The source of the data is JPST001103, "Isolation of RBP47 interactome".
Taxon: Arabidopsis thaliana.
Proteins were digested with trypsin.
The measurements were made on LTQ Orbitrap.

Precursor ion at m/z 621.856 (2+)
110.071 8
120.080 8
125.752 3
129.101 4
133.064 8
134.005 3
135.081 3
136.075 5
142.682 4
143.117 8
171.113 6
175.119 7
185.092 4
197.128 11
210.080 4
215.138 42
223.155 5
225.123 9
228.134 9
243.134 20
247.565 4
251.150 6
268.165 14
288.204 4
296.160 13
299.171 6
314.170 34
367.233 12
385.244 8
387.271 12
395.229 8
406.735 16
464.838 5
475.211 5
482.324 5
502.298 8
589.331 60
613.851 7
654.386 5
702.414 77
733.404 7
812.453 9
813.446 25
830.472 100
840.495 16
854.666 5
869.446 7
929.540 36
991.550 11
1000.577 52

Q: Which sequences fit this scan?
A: ELAVQISDVLR
ID confidence: 0.99
Lower-ranked matches: none

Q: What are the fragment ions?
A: {"830.472": "y7", "702.414": "y6", "589.331": "y5", "1000.577": "y9", "215.138": "a2", "929.540": "y8", "314.170": "b3", "813.446": "y7-NH3", "243.134": "b2", "406.735": "y7-H2O^2", "296.160": "b3-H2O", "387.271": "y3", "228.134": "int VQ", "225.123": "b2-H2O", "143.117": "int AV-CO", "395.229": "b4-H2O", "502.298": "y4", "175.119": "y1", "171.113": "int AV", "299.171": "int AVQ", "654.386": "b6", "288.204": "y2"}

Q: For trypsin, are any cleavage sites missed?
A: No, none.